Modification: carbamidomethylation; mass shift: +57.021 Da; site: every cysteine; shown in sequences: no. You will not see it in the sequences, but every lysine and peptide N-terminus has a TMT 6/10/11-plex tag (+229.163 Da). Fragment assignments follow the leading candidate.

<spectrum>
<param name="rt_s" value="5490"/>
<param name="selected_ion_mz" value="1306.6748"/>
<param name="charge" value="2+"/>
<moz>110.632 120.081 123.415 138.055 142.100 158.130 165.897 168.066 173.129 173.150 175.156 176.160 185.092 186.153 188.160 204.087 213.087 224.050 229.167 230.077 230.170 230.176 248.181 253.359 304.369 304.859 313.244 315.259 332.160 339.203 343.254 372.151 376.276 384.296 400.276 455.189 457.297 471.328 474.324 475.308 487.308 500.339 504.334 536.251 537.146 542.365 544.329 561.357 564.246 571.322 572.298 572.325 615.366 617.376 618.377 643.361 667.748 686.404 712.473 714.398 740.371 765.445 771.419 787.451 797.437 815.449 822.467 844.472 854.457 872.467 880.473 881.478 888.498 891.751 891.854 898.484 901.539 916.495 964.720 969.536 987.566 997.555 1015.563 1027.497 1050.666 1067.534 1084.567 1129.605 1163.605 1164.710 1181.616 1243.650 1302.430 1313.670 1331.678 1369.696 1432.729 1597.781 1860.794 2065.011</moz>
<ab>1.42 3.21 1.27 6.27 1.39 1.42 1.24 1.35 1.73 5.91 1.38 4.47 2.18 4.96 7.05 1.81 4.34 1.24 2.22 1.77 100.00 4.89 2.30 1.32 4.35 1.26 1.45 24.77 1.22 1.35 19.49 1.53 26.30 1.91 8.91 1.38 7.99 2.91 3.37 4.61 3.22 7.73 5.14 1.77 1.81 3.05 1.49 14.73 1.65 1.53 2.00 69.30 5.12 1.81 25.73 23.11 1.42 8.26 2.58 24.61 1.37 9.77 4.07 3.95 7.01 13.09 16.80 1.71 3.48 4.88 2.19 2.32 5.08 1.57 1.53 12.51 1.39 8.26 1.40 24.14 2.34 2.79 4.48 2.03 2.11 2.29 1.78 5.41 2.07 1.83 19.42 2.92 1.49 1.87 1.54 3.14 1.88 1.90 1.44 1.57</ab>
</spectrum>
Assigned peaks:
ion	m/z
y(1)+	376.276
y(2)+	504.334
y(3)+	561.357
y(4)+	618.377
y(5)+	765.445
y(6)+	822.467
y(7)+	969.536
y(8)+	1084.567
y(9)+	1181.616
y(11)+	1369.696
y(13)+	1597.781
b(1)+	343.254
b(2)+	400.276
b(3)+	457.297
b(4)+	572.325
b(5)+	643.361
b(6)+	714.398
b(7)+	815.449
b(8)+	916.495
b(9)+	1015.563
b(10)+	1129.605
b(11)+	1243.650
y(2)-NH3+	487.308
y(3)-NH3+	544.329
y(8)-NH3+	1067.534
y(9)-H2O+	1163.605
b(7)-H2O+	797.437
b(8)-H2O+	898.484
b(9)-H2O+	997.555
a(1)+	315.259
a(5)+	615.366
a(6)+	686.404
a(7)+	787.451
a(8)+	888.498
a(9)+	987.566
PD-CO internal	185.092
PD internal	213.087
GGD internal	230.077
PDFGF internal	564.246
Imm-F	120.081
intact tag	230.170
Putative peptide: IGGDAATTVNNSTPDFGFGGQK
Chance of being right: 99%
Could also be: none close
Elemental formula: C108[13C]8H180N28[15N]2O38
Calculated mass: 2611.3284 Da
Mass error: +2.5 ppm
Backbone bonds with an ion: 20 of 21
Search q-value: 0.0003
Protein's organism: Homo sapiens
Order not fixed by the main ion series: S12-T13

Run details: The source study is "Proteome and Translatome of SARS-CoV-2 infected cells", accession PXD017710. Sample from Homo sapiens. Experimental condition: run type: fraction series; material: cells; fraction: 5. The sample was digested using trypsin. Fragmentation by HCD; spectra measured on Q Exactive HF.